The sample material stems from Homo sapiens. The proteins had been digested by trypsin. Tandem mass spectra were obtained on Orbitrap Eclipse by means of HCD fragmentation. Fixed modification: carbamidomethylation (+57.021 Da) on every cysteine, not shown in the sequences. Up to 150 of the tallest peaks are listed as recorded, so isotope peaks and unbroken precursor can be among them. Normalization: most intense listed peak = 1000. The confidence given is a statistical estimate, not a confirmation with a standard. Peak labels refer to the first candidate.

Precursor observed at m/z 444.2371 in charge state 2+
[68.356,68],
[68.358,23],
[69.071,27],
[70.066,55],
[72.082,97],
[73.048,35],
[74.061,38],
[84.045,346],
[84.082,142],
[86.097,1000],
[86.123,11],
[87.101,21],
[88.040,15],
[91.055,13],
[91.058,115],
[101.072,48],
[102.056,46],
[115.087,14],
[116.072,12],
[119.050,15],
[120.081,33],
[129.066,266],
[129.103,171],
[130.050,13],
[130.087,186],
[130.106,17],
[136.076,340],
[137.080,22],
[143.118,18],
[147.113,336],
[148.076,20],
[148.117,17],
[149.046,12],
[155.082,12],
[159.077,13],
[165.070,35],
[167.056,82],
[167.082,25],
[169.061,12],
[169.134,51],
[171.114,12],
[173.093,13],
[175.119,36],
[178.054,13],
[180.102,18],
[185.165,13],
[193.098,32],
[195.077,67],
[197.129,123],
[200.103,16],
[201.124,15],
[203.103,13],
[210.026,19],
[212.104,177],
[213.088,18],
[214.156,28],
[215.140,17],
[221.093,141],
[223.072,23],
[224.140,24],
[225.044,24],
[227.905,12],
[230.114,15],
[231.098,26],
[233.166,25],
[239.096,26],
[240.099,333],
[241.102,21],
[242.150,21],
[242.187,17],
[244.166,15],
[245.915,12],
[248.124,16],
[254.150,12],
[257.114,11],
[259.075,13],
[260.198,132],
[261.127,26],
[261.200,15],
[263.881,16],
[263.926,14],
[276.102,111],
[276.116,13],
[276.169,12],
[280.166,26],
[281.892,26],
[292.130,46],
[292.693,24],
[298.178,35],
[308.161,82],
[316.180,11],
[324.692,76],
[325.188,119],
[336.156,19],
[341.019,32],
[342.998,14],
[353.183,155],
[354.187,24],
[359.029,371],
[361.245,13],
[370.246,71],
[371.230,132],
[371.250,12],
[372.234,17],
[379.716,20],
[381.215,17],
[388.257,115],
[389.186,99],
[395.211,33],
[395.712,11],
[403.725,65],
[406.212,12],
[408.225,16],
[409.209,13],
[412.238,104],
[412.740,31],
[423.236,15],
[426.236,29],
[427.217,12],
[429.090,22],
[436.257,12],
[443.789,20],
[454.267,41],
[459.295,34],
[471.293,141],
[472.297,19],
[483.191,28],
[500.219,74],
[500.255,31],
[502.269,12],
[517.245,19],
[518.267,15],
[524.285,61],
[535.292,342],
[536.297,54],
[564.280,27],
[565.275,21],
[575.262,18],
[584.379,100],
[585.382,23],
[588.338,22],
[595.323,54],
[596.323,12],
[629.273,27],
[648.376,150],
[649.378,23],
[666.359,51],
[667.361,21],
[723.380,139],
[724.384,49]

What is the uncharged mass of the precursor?
Neutral mass: 886.460 Da; formula: (m/z − 1.00728) × 2.

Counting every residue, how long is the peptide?
Residues: 7.

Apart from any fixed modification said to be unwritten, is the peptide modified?
Yes (cyclisation to pyroglutamate on the N-terminus and oxidation on M4).

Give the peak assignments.
y1	147.113
y2	260.198
y3	388.257
y4	535.292
y5	648.376
y5++	324.692
b2	240.099
b3	353.183
b4	500.219
y1-H2O	129.103
y1-NH3	130.087
y2-H2O	242.187
y3-H2O	370.246
y3-NH3	371.230
y4-CH4SO	471.293
y4-NH3	518.267
y5-CH4SO	584.379
y5-CH4SO++	292.693
y5-NH3++	316.180
b2-NH3	223.072
b3-NH3	336.156
b4-NH3	483.191
b5-CH4SO	564.280
a1	84.045
a2	212.104
a3	325.188
precursor-CH4SO++	412.238
QI-CO internal	214.156
QI internal	242.150
IM(ox) internal	261.127
M(ox)Q internal	276.102
QIM(ox) internal	389.186
IM(ox)QL internal	502.269
QIM(ox)Q internal	517.245
imm. K-NH3	84.082
imm. L/I	86.097
imm. Q	101.072
imm. L/I isotope	87.101
y1-H2O isotope	130.106
y1 isotope	148.117
b2 isotope	241.102
y2 isotope	261.200
b3 isotope	354.187
y3-H2O isotope	371.250
y3-NH3 isotope	372.234
precursor-CH4SO++ isotope	412.740
y4-CH4SO isotope	472.297
y4 isotope	536.297
y5-CH4SO isotope	585.382
y5 isotope	649.378

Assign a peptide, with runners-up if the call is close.
#1 (pyro)-QQIM(ox)QLK (prob. 99%)

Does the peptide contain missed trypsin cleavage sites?
It has none.

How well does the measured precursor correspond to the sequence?
The deviation from the calculated m/z of 444.2364 is +1.6 ppm.

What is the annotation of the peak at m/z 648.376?
mz=648.376; ion=y5; description=the last 5 residues (IMQLK), charge 1+